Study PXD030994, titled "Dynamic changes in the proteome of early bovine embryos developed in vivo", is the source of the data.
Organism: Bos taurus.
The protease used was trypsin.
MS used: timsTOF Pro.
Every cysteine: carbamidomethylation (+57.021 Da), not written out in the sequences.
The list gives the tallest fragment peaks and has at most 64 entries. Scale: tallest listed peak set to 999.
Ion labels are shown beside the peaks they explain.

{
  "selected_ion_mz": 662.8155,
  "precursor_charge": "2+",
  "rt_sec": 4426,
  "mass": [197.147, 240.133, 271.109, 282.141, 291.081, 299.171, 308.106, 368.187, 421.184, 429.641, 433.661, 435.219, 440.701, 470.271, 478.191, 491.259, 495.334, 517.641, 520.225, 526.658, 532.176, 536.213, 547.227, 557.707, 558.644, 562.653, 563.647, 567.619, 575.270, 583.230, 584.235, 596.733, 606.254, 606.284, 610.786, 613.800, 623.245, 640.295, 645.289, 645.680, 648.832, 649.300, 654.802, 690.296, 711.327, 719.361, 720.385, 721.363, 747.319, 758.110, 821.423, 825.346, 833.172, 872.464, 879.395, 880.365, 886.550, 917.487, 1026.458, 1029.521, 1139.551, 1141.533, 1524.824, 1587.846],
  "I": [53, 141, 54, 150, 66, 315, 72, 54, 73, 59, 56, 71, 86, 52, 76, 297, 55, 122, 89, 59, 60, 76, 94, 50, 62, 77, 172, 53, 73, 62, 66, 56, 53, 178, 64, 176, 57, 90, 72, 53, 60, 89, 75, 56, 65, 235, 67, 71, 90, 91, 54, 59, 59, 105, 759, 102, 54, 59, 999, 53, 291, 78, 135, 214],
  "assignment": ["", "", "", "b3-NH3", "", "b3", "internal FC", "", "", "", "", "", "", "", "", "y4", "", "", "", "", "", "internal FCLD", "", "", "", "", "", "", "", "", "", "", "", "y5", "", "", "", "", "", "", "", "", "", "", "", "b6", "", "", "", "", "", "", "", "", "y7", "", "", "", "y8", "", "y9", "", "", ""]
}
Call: NALFCLDSAWK
Probability correct: 99%
Elemental formula: C60H89N15O17S | From protein: Alpha-2-macroglobulin (A2M, Q7SIH1) | Protein positions: 1160-1170 | Measured neutral mass: 1323.616 Da